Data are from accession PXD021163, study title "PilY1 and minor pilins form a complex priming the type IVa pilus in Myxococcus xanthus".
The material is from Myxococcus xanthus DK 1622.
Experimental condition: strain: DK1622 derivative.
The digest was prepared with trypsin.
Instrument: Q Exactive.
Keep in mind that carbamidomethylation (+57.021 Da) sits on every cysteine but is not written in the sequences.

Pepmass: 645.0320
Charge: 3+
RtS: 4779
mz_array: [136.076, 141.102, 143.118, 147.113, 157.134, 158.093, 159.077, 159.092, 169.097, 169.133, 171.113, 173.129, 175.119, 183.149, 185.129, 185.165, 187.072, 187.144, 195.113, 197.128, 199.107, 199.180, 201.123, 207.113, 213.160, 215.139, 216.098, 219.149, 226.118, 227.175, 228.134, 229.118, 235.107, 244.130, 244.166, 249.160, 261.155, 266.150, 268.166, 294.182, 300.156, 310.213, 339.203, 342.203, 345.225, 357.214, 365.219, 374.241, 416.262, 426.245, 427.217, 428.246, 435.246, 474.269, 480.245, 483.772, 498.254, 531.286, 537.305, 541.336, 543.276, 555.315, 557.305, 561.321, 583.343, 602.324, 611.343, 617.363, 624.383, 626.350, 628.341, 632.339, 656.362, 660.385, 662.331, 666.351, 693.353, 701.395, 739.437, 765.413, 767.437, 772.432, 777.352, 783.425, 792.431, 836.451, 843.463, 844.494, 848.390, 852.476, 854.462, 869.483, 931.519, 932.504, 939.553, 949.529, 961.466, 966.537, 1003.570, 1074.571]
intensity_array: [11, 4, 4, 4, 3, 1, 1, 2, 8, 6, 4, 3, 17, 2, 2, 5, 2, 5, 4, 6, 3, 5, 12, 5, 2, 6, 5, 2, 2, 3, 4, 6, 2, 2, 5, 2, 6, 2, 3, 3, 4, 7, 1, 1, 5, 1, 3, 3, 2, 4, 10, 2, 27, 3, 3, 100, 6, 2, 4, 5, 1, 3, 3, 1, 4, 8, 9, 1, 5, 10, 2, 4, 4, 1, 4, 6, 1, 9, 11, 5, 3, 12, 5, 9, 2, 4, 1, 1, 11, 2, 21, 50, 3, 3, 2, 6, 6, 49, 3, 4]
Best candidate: DLKPTLDALPPAVQEAVR
Certainty: secure
Modified residues: none
Formula: C86H145N23O27
Theoretical neutral mass: 1932.0680 Da
Mass error: +3.2 ppm
Share of listed intensity explained: 69%
Order not shown by the fragments: D1-L2, P4-T5, L6-D7, A16-V17
Marked peaks:
141.10	PA-CO internal
143.12	AV-CO internal
157.13	AL-CO internal
158.09	y1-NH3+
159.08	DA-CO internal
169.10	PA internal
171.11	AV internal
175.12	y1+
185.13	AL internal
187.07	DA internal
187.14	TL-CO internal
195.11	PP internal
197.13	TL-H2O internal
199.11	PT internal
201.12	a2+
215.14	TL internal
228.13	VQ internal
229.12	b2+
266.15	PPA internal
268.17	PAV internal
300.16	LDA internal
339.20	b3-H2O+
345.23	y3+
357.21	b3+
365.22	PPAV internal
426.25	y8-H2O++
427.22	PTLD internal
435.25	y8++
474.27	y4+
483.77	y9++
498.25	PTLDA internal
537.31	b5-H2O+
555.32	b5+
602.32	y5+
611.34	PTLDAL internal
701.40	y6+
765.41	b7-H2O+
772.43	y7+
783.43	b7+
836.45	b8-H2O+
854.46	b8+
869.48	y8+
949.53	b9-H2O+
966.54	y9+